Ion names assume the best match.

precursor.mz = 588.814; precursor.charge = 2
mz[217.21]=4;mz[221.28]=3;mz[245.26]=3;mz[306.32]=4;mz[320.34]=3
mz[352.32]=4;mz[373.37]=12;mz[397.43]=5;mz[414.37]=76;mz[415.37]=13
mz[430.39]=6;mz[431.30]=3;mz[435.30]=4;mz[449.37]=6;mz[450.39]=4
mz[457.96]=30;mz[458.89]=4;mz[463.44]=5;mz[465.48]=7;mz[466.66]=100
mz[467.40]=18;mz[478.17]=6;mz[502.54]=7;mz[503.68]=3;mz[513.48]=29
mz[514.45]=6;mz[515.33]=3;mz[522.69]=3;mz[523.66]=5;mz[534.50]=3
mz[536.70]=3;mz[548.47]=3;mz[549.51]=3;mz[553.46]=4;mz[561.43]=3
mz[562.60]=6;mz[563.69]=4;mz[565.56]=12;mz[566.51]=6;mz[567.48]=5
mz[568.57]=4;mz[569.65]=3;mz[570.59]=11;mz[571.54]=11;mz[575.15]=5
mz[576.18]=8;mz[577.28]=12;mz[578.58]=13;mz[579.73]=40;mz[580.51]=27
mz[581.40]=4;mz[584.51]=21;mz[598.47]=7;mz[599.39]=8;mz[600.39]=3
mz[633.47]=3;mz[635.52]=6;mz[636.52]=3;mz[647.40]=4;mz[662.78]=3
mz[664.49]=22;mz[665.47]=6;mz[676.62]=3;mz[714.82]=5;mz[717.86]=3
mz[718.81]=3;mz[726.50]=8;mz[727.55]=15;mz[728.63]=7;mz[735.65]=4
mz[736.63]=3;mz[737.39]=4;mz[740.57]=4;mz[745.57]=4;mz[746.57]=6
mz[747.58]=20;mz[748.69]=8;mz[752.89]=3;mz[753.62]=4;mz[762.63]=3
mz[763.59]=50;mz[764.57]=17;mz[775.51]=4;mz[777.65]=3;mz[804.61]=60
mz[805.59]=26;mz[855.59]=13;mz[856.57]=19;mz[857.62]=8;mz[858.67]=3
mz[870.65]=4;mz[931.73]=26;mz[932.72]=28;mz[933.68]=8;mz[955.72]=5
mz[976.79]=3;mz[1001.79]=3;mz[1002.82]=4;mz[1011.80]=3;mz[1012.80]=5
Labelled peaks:
ion	m/z
a2+	217.21
b2+	245.26
b3+	373.37
y4+	414.37
y4+ 13C	415.37
b4+	430.39
y5+	513.48
y5+ 13C	514.45
prec-H2O++	579.73
y6+	584.51
b6-NH3+	647.40
b6+	664.49
b6+ 13C	665.47
b7-H2O+	745.57
b7-NH3+	746.57
y7+	747.58
y7+ 13C	748.69
b7+	763.59
b7+ 13C	764.57
y8+	804.61
y8+ 13C	805.59
b9+	931.73
y9+	932.72
y9+ 13C	933.68
First choice: MLQGYAVPAAR 99%
Elemental formula: C52H85N15O14S
Calculated monoisotopic mass: 1175.6121 Da
Backbone bonds with an ion: 7 of 10
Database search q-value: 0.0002
Observed mass: 1175.613 Da
Stretches of unproven order: M1-L2, P8-A9, A10-R11

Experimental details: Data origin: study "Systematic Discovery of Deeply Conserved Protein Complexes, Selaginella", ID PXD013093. The sample derives from Selaginella moellendorffii. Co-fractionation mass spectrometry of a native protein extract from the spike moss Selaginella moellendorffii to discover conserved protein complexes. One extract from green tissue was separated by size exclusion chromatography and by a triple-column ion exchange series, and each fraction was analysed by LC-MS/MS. Sample details: run type: fraction series; material: green tissue; extract: native protein extract, size exclusion chromatography; fraction: SEC fraction 23. Cleaved with trypsin. Acquisition instrument: Orbitrap Fusion Lumos. Expect fragment mass errors of up to 0.5 m/z.